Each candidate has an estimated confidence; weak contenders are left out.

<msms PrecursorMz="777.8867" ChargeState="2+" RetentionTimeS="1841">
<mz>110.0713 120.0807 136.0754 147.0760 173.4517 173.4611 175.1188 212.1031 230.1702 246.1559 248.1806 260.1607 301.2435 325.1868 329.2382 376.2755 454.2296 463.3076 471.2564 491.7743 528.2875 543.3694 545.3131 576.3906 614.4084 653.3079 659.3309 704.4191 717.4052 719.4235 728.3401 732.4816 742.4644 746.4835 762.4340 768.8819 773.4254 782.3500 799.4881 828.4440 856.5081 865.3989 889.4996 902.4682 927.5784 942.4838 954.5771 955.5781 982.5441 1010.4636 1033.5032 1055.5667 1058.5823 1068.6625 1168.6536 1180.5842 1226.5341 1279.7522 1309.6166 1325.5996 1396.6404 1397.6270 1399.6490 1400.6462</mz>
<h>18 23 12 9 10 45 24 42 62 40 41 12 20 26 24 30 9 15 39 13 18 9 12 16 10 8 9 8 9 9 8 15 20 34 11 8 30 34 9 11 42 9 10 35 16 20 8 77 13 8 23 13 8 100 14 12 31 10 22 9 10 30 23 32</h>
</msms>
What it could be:
* [+229.1629]-VSEIDEMFEAR (0.99)
Elemental formula: C64[13C]4H108N15[15N]O23S
Monoisotopic mass: 1553.7598 Da
Backbone bonds with an ion: 8 of 10
Protein match: Cholesterol transporter ABCA5 (ABCA5, Q8WWZ7)
Protein's organism: Homo sapiens
Neutral mass: 1553.759 Da
Order not fixed by the main ion series: S2-E3, I4-D5
What each peak is: 120.0807 = imm F; 175.1188 = y1; 230.1702 = cleaved tag; 246.1559 = y2; 301.2435 = a1; 329.2382 = b1; 545.3131 = b3; 653.3079 = y5; 768.8819 = precursor-H2O^2+; 773.4254 = b5; 782.3500 = y6; 902.4682 = b6; 1010.4636 = y8; 1033.5032 = b7; 1180.5842 = b8; 1226.5341 = y10; 1309.6166 = b9
Apparently also in the isolation window: [+229.1629]-NENLQNLLC[+57.0215]GSGAGVISK[+229.1629] (3+, m/z 778.10): 376.2755 = y1; 463.3076 = y2; 576.3906 = y3; 732.4816 = y5; 828.4440 = b5; 942.4838 = b6; 1055.5667 = b7; 1168.6536 = b8

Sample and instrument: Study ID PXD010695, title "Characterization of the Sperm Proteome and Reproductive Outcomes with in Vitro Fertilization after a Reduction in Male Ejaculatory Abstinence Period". The analysed material came from Homo sapiens. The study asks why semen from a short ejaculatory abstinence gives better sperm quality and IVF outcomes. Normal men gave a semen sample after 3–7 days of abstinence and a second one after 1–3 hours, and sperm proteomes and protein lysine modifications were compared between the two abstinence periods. The protease here was trypsin. The fragmentation method was HCD, and the measurements were made on Orbitrap Fusion.